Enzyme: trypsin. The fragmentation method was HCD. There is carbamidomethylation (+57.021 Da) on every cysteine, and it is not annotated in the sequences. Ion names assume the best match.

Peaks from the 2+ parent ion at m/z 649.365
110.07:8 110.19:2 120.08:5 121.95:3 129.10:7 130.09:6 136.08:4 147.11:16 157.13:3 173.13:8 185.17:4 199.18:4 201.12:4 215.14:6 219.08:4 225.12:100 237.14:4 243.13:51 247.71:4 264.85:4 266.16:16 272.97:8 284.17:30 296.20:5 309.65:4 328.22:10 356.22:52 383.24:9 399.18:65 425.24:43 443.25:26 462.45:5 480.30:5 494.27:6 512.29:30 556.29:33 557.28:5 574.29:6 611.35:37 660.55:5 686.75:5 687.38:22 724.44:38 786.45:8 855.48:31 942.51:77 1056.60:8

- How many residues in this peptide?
  Length: 11 residues.

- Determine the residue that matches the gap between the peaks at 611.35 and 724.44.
  The gap amounts to 113.09; the matching residue is leucine or isoleucine (L/I) at residue mass 113.08.

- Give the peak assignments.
  immonium H (110.07), y(1)-H2O (129.10), y(1)-NH3 (130.09), y(1) (147.11), LS-CO internal (173.13), LS internal (201.12), a(2) (215.14), SM internal (219.08), b(2)-H2O (225.12), VH internal (237.14), b(2) (243.13), y(2)-H2O (266.16), y(2) (284.17), a(3) (328.22), b(3) (356.22), y(3) (383.24), b(4)-H2O (425.24), b(4) (443.25), y(4)-H2O (494.27), y(4) (512.29), b(5)-H2O (556.29), b(5) (574.29), y(5) (611.35), b(6) (687.38), y(6) (724.44), b(7) (786.45), y(7) (855.48), y(8) (942.51)

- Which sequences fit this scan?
  1. (ac)-SLLSMLVEVHK (confidence 0.99)

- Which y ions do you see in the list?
  y1, y2, y3, y4, y5, y6, y7 and y8.

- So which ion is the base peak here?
  Peak m/z 225.12 -> b(2)-H2O: the first 2 residues (SL), charge 1+ after loss of water.

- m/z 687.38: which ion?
  m/z 687.38 is due to b(6), that is, the first 6 residues (SLLSML), charge 1+.

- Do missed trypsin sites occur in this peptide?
  Zero missed sites.